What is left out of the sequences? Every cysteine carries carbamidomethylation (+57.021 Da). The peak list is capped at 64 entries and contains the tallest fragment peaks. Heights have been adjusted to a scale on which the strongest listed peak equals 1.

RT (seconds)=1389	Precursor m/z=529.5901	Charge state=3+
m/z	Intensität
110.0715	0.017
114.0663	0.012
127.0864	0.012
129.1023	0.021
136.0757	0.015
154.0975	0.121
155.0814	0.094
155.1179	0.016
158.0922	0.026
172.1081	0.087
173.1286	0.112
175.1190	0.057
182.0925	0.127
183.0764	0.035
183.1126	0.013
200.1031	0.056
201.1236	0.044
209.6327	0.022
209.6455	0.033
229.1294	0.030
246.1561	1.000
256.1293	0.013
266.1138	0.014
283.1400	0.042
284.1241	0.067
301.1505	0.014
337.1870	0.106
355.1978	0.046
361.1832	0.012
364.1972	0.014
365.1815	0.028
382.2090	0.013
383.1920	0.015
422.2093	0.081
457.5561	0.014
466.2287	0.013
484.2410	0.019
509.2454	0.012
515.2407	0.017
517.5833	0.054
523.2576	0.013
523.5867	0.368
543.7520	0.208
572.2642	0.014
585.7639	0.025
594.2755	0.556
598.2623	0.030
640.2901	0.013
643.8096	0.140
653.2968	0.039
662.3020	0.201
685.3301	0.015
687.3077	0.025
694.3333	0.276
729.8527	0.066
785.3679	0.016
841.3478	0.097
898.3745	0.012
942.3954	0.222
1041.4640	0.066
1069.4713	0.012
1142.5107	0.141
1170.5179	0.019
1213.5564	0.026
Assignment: QATVTGADRYYDAR - 99%
Formula: C67H103N21O24
Monoisotopic mass: 1585.7485 Da
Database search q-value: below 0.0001
Protein match: Hypothetical membrane associated protein (H16_A2637, Q0K8F2)
Peak labels: imm. Y at 136.0757, y(1)-17 at 158.0922, a(2) at 172.1081, int(TV-28) at 173.1286, y(1) at 175.1190, b(2)-18 at 182.0925, b(2)-17 at 183.0764, int(TV-18) at 183.1126, b(2) at 200.1031, int(TV) at 201.1236, y(2)-17 at 229.1294, y(2) at 246.1561, b(3)-18 at 283.1400, b(3)-17 at 284.1241, b(3) at 301.1505, y(3) at 361.1832, b(4)-18 at 382.2090, b(4)-17 at 383.1920, y(6)^2 at 422.2093, b(5)-17 at 484.2410, y(8)^2 at 515.2407, b(10)-18^2 at 523.2576, parent-18^3 at 523.5867, y(9)^2 at 543.7520, y(10)-17^2 at 585.7639, y(10)^2 at 594.2755, int(DRYY) at 598.2623, y(11)^2 at 643.8096, b(12)-18^2 at 662.3020, y(12)-18^2 at 685.3301, y(5) at 687.3077, y(12)^2 at 694.3333, y(13)^2 at 729.8527, y(9)-17 at 1069.4713, y(10)-17 at 1170.5179

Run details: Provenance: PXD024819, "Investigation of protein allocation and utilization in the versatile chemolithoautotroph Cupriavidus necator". Sample organism: Cupriavidus necator H16. Experimental condition: strain: H16 (DSM 428); genome: GCA_000009285.2; material: whole cells; setting: chemostat steady state; medium: minimal medium, ammonium limitation (fructose carbon source); dilution rate: 0.20 per hour. The proteins underwent trypsin digestion. Instrument = Q Exactive HF; fragmentation = HCD.